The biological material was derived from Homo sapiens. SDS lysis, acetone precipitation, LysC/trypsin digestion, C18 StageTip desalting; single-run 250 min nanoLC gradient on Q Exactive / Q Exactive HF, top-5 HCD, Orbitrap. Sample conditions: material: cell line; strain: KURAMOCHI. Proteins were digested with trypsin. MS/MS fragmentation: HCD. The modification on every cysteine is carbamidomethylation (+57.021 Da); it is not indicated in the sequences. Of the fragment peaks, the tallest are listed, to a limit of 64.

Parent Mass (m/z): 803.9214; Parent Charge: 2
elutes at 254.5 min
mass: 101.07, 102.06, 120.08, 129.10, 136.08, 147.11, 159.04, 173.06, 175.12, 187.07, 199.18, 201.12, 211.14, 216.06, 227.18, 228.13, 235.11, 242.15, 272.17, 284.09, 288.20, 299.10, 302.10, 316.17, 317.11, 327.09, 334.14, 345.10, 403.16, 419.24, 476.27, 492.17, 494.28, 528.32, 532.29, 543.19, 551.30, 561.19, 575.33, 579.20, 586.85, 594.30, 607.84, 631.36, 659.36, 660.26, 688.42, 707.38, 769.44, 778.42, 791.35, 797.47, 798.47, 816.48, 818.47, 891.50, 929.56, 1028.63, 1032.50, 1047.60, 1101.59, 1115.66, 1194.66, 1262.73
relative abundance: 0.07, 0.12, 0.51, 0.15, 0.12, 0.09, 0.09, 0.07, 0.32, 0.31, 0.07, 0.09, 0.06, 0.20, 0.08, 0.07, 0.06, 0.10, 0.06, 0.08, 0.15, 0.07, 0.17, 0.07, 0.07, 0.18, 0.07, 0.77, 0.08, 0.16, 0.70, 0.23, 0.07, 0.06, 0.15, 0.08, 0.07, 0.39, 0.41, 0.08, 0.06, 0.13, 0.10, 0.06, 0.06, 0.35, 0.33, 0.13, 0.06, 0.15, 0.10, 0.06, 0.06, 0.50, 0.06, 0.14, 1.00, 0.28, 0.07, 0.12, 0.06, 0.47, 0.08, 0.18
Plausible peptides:
1. [Carbamyl]-DGEFSVLQLVGMLR (0.99)
Modified residues: carbamylation on the N-terminus
Chemical formula: C70H115N19O22S
Matched intensity: 73%
Bond coverage: 13 of 13
Source protein: Ephrin type-A receptor 2 (EPHA2, P29317)
Location: 708-721
Organism: Homo sapiens
Interpreted peaks:
mz,ion
929.56,y(8)
345.10,b(3)
476.27,y(4)
120.08,F immonium
816.48,y(7)
1115.66,y(10)
575.33,y(5)
561.19,b(5)-H2O
660.26,b(6)-H2O
688.42,y(6)
175.12,y(1)
187.07,GE internal
1028.63,y(9)
492.17,b(4)
216.06,b(2)
327.09,b(3)-H2O
1262.73,y(11)
419.24,y(3)
288.20,y(2)
102.06,E immonium
242.15,LQ internal
791.35,b(7)
159.04,b(1)
579.20,b(5)
317.11,a(3)
101.07,Q immonium
1032.50,b(9)
334.14,GEF internal
235.11,FS internal